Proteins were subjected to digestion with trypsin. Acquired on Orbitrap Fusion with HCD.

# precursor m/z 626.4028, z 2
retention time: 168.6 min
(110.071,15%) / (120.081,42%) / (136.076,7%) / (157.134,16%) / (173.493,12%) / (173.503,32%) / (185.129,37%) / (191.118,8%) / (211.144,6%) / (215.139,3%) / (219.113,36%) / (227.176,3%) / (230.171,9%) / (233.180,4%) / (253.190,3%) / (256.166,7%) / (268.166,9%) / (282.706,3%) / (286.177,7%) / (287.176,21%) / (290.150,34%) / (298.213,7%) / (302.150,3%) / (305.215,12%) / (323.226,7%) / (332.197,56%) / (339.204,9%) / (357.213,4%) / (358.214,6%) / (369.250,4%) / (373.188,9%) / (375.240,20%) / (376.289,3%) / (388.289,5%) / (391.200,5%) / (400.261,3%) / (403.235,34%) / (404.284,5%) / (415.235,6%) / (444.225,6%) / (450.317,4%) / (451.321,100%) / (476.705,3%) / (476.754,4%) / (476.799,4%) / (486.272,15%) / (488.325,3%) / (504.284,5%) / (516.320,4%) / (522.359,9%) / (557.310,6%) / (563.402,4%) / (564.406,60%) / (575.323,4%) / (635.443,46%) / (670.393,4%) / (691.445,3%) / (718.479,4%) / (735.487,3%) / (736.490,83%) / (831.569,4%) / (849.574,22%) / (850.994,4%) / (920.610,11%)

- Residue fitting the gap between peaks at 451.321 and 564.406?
  The interval measures 113.085 and matches leucine or isoleucine (L/I), residue mass 113.084.

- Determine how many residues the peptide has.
  9 residues.

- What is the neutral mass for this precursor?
  M = (m/z − 1.00728) × 2 = 1250.791 Da.

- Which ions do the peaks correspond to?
  451.321 is y1, 564.406 is y2, 635.443 is y3, 736.490 is y4, 849.574 is y5, 920.610 is y6, 185.129 is b2, 332.197 is b3, 403.235 is b4, 516.320 is b5, 718.479 is y4-18, 831.569 is y5-18, 670.393 is b7-18, 157.134 is a2, 375.240 is a4, 488.325 is a5, 191.118 is int. AF-28, 215.139 is int. IT, 219.113 is int. AF, 268.166 is int. AIT-18, 286.177 is int. AIT, 290.150 is int. AFA, 357.213 is int. AITA, 120.081 is imm F, 305.215 is cleaved tag

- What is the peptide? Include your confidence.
  IAFAITAIK[+304.2071], firm, 99%

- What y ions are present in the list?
  y1, y2, y3, y4, y5 and y6.

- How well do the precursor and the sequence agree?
  m/z (calc) = 626.4034; error = -1.0 ppm.

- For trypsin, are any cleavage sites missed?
  No missed cleavages.

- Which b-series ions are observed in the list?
  b2, b3, b4 and b5.